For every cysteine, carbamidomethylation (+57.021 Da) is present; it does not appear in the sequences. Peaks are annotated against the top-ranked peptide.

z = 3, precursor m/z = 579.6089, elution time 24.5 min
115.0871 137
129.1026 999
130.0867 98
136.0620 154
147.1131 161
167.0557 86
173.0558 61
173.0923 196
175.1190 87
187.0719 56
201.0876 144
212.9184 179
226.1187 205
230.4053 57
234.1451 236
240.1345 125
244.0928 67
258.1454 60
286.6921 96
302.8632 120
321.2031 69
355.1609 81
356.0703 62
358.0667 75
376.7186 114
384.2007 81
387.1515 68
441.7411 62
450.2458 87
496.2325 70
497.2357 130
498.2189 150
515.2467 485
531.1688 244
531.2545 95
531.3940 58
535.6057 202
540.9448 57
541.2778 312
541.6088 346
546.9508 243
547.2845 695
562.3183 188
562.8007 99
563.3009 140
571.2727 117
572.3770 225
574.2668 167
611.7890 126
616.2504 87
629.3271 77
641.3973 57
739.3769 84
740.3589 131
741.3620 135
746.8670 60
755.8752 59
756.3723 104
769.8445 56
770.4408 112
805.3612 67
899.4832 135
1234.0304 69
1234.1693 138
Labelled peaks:
147.1131: y1 +K
234.1451: y2 +S
572.3770: y5 +PLK
286.6921: y5++
739.3769: y6 +S[Phospho]
611.7890: y10++
515.2467: b5
740.3589: b7 +PQ
129.1026: y1-H2O
130.0867: y1-NH3
641.3973: y6-H3PO4
321.2031: y6-H3PO4++
770.4408: y7-H3PO4
899.4832: y8-H3PO4
450.2458: y8-H3PO4++
562.8007: y10-H3PO4++
755.8752: y14-H3PO4++
497.2357: b5-H2O
498.2189: b5-NH3
746.8670: b14-H3PO4++
546.9508: p-H3PO4+++
355.1609: internal EPQ
387.1515: internal QEE
756.3723: y14-H3PO4++ iso1
Peptide matches:
1. KAEGEPQEES[Phospho]PLKSK, probability 95%
Modified residues: phosphorylation on S10
Monoisotopic mass: 1735.8030 Da
Matched intensity: 43%
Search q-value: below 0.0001
Protein match: Bcl-2-associated transcription factor 1 (BCLAF1, Q9NYF8)
Observed mass: 1735.805 Da
Stretches of unproven order: K1-E5, P6-Q7, P11-K13

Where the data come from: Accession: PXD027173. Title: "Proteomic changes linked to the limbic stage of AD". Sample from Homo sapiens. The sample: material: brain tissue, entorhinal cortex; clinical group: Alzheimer's disease (Braak stage III-IV); extract: Fe(III)-IMAC phosphopeptide enrichment. Proteins were subjected to digestion with trypsin. The fragmentation method was HCD, and the measurements were made on Q Exactive HF.